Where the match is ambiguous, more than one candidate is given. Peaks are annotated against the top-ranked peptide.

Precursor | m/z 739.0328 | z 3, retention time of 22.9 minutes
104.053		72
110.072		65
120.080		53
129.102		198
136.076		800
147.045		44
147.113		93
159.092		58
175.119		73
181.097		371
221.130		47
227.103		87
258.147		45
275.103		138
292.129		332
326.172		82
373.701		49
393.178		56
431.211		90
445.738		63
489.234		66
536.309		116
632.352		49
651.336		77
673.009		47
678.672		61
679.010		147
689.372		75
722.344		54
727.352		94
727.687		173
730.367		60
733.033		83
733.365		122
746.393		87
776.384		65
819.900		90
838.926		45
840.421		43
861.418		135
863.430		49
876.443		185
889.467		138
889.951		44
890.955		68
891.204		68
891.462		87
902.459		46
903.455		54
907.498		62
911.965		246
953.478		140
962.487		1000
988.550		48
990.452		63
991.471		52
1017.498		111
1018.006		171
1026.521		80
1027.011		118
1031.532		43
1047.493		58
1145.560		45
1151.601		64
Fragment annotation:
- y1 +K, 147.113
- y4 +FLE, 536.309
- y5 +D, 651.336
- y5²⁺, 326.172
- y7 +QK, 907.498
- y13²⁺, 819.900
- y14²⁺ +L, 876.443
- y15²⁺ +A, 911.965
- y16²⁺ +T, 962.487
- y17²⁺ +Q, 1026.521
- b2 +YQ, 292.129
- b3 +T, 393.178
- y1-H2O, 129.102
- y2-H2O, 258.147
- y7-NH3²⁺, 445.738
- y15-NH3²⁺, 903.455
- y16-H2O²⁺, 953.478
- y17-NH3²⁺, 1018.006
- b2-NH3, 275.103
- prec-H2O³⁺, 733.033
- prec-NH3³⁺, 733.365
- immonium F, 120.080
- immonium Y, 136.076
Putative peptide: YQTALTRTEEDQKDFLEK, probability 0.99
PTMs: none
Chemical formula: C96H151N25O35
Theoretical neutral mass: 2214.0804 Da
Precursor mass error: -1.7 ppm
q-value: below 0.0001
Species: Akkermansia muciniphila
Neutral mass: 2214.077 Da
Order not fixed by the main ion series: T6-D11, Q12-K13, F15-E17

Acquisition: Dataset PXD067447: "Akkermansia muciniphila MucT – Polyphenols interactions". This sample is of Akkermansia muciniphila ATCC BAA-835 origin. The sample: strain: MucT (ATCC BAA-835); material: cells; medium: basal medium; treatment: vehicle control; time: 12 h. The proteins had been digested by trypsin. Mass spectrometer: Orbitrap Exploris 480. Fragmentation method: HCD.